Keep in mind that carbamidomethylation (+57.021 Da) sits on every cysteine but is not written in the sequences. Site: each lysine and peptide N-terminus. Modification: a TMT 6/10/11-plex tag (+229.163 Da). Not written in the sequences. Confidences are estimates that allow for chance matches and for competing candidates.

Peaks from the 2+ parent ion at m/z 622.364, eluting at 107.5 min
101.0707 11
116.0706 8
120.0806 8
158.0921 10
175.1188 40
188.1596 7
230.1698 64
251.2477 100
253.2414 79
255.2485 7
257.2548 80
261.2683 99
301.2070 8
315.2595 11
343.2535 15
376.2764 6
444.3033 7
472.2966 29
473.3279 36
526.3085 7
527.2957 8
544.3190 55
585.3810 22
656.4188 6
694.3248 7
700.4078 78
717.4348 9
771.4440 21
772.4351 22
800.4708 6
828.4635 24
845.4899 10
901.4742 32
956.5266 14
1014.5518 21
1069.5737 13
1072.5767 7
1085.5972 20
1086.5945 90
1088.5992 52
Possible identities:
1. LEIDQQLR [99%]
Mods: only the fixed ones
Formula: C51[13C]4H95N14[15N]O17
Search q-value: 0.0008
Protein match: Fragile X mental retardation protein (MGAL_10B073588, A0A8B6G7G7)
Location: 376-383
Stretches of unproven order: none
Identified fragments: 175.1188 is y1; 544.3190 is y4; 772.4351 is y6; 901.4742 is y7; 343.2535 is b1; 472.2966 is b2; 585.3810 is b3; 700.4078 is b4; 828.4635 is b5; 956.5266 is b6; 158.0921 is y1-NH3; 526.3085 is y4-H2O; 527.2957 is y4-NH3; 315.2595 is a1; 444.3033 is a2; 800.4708 is a5; 101.0707 is imm Q; 230.1698 is cleaved tag

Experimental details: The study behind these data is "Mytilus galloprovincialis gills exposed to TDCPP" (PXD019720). The sample was prepared from Mytilus galloprovincialis. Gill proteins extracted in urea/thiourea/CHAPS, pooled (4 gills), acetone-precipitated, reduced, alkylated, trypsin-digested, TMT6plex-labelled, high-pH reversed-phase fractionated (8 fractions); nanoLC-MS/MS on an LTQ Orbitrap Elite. The sample: run type: fraction series; material: gills; mixed conditions: control, solvent control (acetone) and TDCPP 10 µg/L at 7 and 28 days; extract: high pH reversed-phase peptide fraction; fraction: fraction 3. Protein digestion was performed with trypsin. The spectra were recorded on LTQ Orbitrap Elite.